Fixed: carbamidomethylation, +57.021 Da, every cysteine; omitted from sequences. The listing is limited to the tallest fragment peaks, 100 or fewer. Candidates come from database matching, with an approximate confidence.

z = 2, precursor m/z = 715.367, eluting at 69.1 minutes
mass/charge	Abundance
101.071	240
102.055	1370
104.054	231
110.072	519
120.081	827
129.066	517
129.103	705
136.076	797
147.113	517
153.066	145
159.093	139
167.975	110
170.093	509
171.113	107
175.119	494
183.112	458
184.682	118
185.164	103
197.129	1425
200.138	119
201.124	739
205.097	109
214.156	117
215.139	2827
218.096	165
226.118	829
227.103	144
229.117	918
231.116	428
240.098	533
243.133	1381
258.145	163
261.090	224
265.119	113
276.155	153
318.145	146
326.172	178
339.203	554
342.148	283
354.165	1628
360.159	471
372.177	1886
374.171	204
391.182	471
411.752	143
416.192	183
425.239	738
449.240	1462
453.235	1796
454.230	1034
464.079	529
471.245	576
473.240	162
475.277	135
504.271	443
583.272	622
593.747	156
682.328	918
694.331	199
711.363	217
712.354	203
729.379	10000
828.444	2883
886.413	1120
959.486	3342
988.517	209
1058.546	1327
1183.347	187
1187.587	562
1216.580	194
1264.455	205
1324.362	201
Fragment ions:
147.113,y1
276.155,y2
391.182,y3
504.271,y4
729.379,y6
828.444,y7
959.486,y8
1058.546,y9
1187.587,y10
243.133,b2
372.177,b3
471.245,b4
129.103,y1-H2O
258.145,y2-H2O
711.363,y6-H2O
712.354,y6-NH3
354.165,b3-H2O
453.235,b4-H2O
102.055,a1
215.139,a2
197.129,int(VP)
201.124,int(EV-CO)
226.118,int(PQ)
229.117,int(EV)
231.116,int(VM)
339.203,int(PQL)
342.148,int(EVM-H2O)
360.159,int(EVM)
454.230,int(PQLD)
473.240,int(LEVM)
583.272,int(PQLDE)
101.071,immonium Q
104.054,immonium M
Peptide matches:
#1 ELEVMVPQLDEK (prob. 0.99)
PTMs: none | Monoisotopic mass: 1428.7170 Da | Explained intensity: 75% | Backbone bonds with an ion: 9 of 11 | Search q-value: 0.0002 | Residues whose order the peaks leave open: E1-L2, P7-Q8

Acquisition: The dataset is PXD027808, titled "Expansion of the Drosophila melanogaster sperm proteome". Origin (species): Drosophila melanogaster. Digested with trypsin. Measured on Q Exactive.